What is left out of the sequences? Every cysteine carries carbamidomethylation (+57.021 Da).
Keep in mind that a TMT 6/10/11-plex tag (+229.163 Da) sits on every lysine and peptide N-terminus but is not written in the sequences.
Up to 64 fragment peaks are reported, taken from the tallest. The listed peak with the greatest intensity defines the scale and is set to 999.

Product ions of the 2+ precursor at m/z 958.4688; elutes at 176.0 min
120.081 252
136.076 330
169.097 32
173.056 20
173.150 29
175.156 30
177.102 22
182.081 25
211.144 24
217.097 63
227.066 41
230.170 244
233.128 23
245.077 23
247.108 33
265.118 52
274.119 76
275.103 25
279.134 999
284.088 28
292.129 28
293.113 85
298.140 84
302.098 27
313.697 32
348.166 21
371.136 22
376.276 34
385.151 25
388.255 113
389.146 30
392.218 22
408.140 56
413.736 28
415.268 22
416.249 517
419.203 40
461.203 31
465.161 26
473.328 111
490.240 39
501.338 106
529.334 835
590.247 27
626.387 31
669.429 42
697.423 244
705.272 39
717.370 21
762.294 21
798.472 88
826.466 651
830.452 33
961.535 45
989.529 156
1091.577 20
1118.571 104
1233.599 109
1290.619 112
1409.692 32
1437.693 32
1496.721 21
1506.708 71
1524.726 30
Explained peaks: 182.081 -> y1; 279.134 -> y2; 392.218 -> y3; 416.249 -> b1; 529.334 -> b2; 626.387 -> b3; 697.423 -> b4; 826.466 -> b5; 989.529 -> b6; 1118.571 -> b7; 1233.599 -> b8; 1290.619 -> b9; 1437.693 -> b10; 1524.726 -> b11; 1506.708 -> b11-H2O; 388.255 -> a1; 501.338 -> a2; 669.429 -> a4; 798.472 -> a5; 961.535 -> a6; 1409.692 -> a10; 1496.721 -> a11; 169.097 -> internal-PA; 173.056 -> internal-DG; 211.144 -> internal-LP; 227.066 -> internal-ED-H2O; 245.077 -> internal-ED; 265.118 -> internal-EY-CO; 274.119 -> internal-GFS-H2O; 275.103 -> internal-EY-H2O; 284.088 -> internal-EDG-H2O; 292.129 -> internal-GFS; 293.113 -> internal-EY; 298.140 -> internal-PAE; 302.098 -> internal-EDG; 408.140 -> internal-YED; 461.203 -> internal-PAEY; 465.161 -> internal-YEDG; 590.247 -> internal-PAEYE; 705.272 -> internal-PAEYED; 120.081 -> F immonium; 136.076 -> Y immonium; 230.170 -> tag ion
Sequences that fit:
  WLPAEYEDGFSLPY 99%
PTMs: only the fixed ones
Elemental formula: C90[13C]4H127N16[15N]O26
Calculated mass: 1914.9243 Da
Mass error: -0.6 ppm
Matched intensity: 89%
Bonds covered: 13 of 13
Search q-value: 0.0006
From protein: Myeloperoxidase (MPO, P05164)
Organism: Homo sapiens
Neutral mass: 1914.923 Da
Cleavage: one end was not made by the enzyme
Order taken from the database: none

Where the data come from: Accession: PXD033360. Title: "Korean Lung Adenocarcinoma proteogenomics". Derived from Homo sapiens. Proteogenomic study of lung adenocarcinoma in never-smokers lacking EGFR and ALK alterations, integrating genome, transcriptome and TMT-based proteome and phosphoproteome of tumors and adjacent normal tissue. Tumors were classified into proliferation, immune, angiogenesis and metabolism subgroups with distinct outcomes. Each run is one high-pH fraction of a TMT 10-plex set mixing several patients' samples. Experimental condition: material: lung tissue; clinical group: never-smoker lung adenocarcinoma without EGFR or ALK alteration; extract: tryptic peptides, high-pH reversed-phase fraction, global proteome; fraction: 10. The peptides result from digestion with trypsin. MS instrument: Q Exactive | fragmentation: HCD.